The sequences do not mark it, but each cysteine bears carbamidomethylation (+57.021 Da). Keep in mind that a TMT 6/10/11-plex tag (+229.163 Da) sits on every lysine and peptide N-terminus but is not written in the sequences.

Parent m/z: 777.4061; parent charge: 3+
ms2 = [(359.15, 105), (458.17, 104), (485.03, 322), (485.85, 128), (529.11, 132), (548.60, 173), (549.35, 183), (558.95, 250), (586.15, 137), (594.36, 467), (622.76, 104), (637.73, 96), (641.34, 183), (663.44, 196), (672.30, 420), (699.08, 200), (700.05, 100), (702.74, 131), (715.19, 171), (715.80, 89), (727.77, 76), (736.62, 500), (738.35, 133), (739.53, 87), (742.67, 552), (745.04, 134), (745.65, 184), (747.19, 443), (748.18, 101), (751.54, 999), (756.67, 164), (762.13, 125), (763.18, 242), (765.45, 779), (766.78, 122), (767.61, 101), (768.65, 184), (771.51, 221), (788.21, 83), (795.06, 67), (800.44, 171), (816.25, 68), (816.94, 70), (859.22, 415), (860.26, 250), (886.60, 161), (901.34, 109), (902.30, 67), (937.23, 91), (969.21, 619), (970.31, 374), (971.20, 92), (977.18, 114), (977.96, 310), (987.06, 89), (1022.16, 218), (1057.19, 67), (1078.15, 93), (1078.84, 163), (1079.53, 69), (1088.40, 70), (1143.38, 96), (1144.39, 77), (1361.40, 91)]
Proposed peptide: QEVICPCASSPEALTVAIR
Reliability: high
Elemental formula: C96[13C]4H169N26[15N]O32S2; Calculated mass: 2329.1973 Da; Cleavages seen: 13 of 18; Species: Mus musculus; Observed mass: 2329.196 Da
Fragment matches: 359.15 [y3], 458.17 [y4], 485.03 [y9(2+)], 529.11 [y10(2+)], 558.95 [y5], 586.15 [b3], 637.73 [b9(2+)], 672.30 [y6], 699.08 [b4], 700.05 [b4 13C], 736.62 [y14(2+)], 771.51 [prec-H2O(3+)], 816.25 [y15(2+)], 859.22 [b5], 860.26 [b5 13C], 886.60 [b14(2+)], 969.21 [y9], 970.31 [y9 13C], 977.18 [b16-H2O(2+)], 987.06 [y18(2+)], 1022.16 [b17(2+)], 1078.15 [b18(2+)], 1143.38 [y11], 1144.39 [y11 13C], 1361.40 [b10]

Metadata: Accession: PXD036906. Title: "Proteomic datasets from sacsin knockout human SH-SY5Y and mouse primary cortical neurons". This one is from Mus musculus. The enzyme used for digestion was trypsin. Ions fragmented via CID. Fragments were measured at unit resolution, so match them within 0.5 m/z.